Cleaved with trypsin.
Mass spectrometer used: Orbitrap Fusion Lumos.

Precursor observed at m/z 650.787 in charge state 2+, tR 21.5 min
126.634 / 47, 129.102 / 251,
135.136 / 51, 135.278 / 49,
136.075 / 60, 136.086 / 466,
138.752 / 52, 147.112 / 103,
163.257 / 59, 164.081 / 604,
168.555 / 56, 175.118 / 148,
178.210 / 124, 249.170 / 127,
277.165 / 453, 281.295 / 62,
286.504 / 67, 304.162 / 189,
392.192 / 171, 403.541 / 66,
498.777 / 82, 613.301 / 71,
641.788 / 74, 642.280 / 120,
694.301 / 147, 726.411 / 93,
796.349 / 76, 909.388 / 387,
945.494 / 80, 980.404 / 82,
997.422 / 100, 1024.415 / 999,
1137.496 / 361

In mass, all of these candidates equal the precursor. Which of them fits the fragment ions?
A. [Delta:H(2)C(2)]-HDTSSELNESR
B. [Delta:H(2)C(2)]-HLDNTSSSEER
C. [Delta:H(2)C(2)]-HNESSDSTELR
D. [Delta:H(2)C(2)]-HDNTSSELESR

B, namely [Delta:H(2)C(2)]-HLDNTSSSEER. The matched b and y ions number 4 for A, 10 for B, 3 for C and 3 for D.

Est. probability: 85%
Matched peaks:
136.086	a1
164.081	b1
175.118	y1
249.170	a2
277.165	b2
304.162	y2
392.192	b3
641.788	prec-18^2
642.280	prec-17^2
694.301	y6
909.388	y8
980.404	b9-17
997.422	b9
1024.415	y9
1137.496	y10